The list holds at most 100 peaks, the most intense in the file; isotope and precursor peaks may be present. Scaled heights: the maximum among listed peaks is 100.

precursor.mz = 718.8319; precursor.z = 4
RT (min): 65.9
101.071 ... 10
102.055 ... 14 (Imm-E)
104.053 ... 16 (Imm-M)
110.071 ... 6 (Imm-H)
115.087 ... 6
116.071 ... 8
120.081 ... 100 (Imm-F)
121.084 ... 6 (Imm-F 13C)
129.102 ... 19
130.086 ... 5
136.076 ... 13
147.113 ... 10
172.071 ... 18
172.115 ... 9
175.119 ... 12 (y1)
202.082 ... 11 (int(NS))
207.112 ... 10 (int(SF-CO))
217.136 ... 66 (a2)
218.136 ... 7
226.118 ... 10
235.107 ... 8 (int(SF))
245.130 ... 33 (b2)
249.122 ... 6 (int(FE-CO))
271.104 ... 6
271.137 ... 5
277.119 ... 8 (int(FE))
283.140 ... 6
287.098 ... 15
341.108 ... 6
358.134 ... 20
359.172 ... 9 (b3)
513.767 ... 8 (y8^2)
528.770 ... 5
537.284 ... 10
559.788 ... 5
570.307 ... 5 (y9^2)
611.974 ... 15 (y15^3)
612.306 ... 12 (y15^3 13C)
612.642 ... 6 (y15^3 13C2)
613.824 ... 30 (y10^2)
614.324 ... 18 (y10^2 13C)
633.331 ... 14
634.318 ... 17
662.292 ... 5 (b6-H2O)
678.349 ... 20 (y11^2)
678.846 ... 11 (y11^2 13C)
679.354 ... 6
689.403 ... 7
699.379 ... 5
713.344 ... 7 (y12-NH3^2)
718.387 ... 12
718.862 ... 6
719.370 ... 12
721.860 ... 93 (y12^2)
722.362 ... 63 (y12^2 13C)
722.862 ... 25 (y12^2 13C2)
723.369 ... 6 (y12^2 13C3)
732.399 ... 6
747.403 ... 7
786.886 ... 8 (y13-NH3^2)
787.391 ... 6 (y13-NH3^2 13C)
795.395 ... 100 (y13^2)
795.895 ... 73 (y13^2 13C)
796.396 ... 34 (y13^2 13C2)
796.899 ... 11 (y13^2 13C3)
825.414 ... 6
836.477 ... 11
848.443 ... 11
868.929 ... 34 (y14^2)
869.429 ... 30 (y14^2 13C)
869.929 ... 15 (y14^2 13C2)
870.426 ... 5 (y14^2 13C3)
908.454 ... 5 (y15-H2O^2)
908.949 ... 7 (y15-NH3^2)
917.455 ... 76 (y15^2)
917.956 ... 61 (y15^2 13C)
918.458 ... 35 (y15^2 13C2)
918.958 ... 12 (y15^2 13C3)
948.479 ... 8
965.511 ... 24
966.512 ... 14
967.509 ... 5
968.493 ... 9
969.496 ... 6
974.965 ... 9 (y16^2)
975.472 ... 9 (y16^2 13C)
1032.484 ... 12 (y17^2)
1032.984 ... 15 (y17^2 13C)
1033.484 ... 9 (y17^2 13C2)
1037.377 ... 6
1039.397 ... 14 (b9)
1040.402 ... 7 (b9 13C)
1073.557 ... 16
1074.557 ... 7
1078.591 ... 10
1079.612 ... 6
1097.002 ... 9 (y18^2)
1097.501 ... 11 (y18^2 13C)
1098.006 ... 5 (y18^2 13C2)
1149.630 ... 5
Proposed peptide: MLNSSFEDDPFFSESILAHRENMR - very high, 99%
Molecular formula: C124H186N34O41S2 | Theoretical neutral mass: 2871.2956 Da | Mass error: +1.0 ppm | Protein: Myeloid leukemia factor 1 (MLF1, P58340) | Protein positions: 4-27 | Taxon: Homo sapiens | Observed mass: 2871.298 Da | Order not fixed by the main ion series: M1-L2, S4-F6, L17-M23

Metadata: Sample origin: Homo sapiens. The sample: material: ejaculated spermatozoa. The digestion used trypsin. These are HCD spectra.